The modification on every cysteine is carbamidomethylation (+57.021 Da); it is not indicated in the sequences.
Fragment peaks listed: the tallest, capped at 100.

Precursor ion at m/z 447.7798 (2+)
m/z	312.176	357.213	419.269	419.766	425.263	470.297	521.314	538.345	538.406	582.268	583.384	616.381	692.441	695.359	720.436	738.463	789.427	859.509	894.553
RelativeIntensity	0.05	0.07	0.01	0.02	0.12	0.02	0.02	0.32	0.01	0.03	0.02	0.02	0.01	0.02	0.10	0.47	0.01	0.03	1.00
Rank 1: GVK(lac)LIHR, 0.75; or anything else, 0.25
Peak assignments: 312.176 is y(2)+ | 357.213 is b(3)+ | 419.269 is y(6)++ | 425.263 is y(3)+ | 470.297 is b(4)+ | 521.314 is y(4)-NH3+ | 538.345 is y(4)+ | 583.384 is b(5)+ | 692.441 is a(6)+ | 720.436 is b(6)+ | 738.463 is y(5)+ | 894.553 is precursor+

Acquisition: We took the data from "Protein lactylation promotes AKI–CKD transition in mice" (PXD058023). The origin of the sample is Mus musculus. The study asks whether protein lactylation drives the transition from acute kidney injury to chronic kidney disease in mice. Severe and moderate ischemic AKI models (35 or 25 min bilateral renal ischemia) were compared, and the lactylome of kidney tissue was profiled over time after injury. Experimental condition: material: kidney. Proteolysis: trypsin. The data come from timsTOF Pro. Fragments with a clear isotope pattern were recalculated as singly charged ions.